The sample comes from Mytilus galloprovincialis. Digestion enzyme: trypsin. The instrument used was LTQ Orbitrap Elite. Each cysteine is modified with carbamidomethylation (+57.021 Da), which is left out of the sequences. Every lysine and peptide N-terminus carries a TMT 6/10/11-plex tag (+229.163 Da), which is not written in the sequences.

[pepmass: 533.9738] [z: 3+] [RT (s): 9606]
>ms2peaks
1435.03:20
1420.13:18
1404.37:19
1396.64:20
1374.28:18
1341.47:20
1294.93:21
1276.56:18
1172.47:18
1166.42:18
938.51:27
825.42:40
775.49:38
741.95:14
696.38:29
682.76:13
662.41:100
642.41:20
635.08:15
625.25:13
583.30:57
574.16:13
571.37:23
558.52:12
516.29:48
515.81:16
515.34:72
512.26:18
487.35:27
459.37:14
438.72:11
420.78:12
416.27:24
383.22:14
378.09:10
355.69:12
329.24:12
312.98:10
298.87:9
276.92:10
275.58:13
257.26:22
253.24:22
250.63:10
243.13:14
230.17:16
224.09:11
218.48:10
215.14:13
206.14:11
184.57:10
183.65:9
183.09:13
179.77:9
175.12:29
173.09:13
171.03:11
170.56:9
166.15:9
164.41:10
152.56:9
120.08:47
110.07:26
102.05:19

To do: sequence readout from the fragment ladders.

From precursor m/z 533.9738 and charge 3+, the neutral mass comes to 1598.900 Da.

Reading from the C-terminal end, the y series starts at water plus a proton (19.018):
y1 175.12: +156.10 = R
y3 383.22: +208.10 = tentatively A + H, order unknown
y4 512.26: +129.04 = E
y5 583.30: +71.04 = A
y6 696.38: +113.08 = L/I
y7 825.42: +129.04 = E
y8 938.51: +113.09 = L/I
Gap between the last y ion and the whole peptide (MH+): 661.40 = residues not identified by this step

The b-ion series, read from the N-terminus, with a start of 1.007 (one proton):
b1 329.24: +328.23 = V with the terminal +229.16
b2 416.27: +87.03 = S
b3 515.34: +99.07 = V
b4 662.41: +147.07 = F
b5 775.49: +113.08 = L/I

Result: VSVFLELAE[gap 208.10]R, incomplete where a mass is shown. Read L as L or I.

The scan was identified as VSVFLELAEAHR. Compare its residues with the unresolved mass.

208.10 = AH (calculated 208.096)
Total: 1598.898 Da calculated, 1598.900 Da from the precursor.

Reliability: 0.99
Assignments: 175.12 = y1, 383.22 = y3, 512.26 = y4, 583.30 = y5, 696.38 = y6, 825.42 = y7, 938.51 = y8, 329.24 = b1, 416.27 = b2, 515.34 = b3, 662.41 = b4, 775.49 = b5, 487.35 = a3, 215.14 = int(LE-CO), 243.13 = int(LE), 102.05 = imm(E), 110.07 = imm(H), 120.08 = imm(F), 230.17 = intact tag